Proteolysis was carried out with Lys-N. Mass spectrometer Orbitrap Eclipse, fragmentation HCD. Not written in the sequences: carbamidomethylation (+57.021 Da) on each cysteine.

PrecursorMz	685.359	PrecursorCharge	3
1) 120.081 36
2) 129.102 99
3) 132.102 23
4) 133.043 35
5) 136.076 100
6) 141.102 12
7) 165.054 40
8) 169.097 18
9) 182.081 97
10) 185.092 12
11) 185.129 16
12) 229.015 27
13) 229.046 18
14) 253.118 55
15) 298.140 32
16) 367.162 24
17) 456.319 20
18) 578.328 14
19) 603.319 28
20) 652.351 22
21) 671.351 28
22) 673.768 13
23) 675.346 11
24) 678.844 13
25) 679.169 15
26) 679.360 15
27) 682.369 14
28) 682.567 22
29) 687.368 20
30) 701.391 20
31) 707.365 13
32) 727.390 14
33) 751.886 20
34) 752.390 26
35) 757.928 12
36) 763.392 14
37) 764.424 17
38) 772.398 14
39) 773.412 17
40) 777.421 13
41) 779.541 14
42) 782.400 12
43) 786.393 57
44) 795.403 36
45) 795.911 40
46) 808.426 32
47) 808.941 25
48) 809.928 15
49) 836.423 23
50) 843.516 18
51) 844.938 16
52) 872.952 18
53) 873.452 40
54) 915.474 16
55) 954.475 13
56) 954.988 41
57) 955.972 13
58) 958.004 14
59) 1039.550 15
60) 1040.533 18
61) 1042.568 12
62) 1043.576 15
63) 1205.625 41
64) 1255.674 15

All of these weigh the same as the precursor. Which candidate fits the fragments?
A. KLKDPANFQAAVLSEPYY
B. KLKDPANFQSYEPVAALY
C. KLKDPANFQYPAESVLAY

Select C (KLKDPANFQYPAESVLAY).

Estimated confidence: 99%
Fragment matches:
136.076 immonium Y
182.081 y1
786.393 b14-H2O^2+
253.118 y2
1205.625 b10
795.911 b14^2+ iso1
795.403 b14^2+
120.081 immonium F
298.140 int(PAE)
603.319 b10^2+
752.390 y7
836.423 b15-NH3^2+
751.886 b13^2+
687.368 b12^2+
169.097 int(PA)
844.938 b15^2+
185.129 int(LA)
1043.576 b9 iso1
679.360 parent-H2O^3+
954.475 y17-H2O^2+
678.844 b12-NH3^2+
141.102 int(PA-CO)
1042.568 b9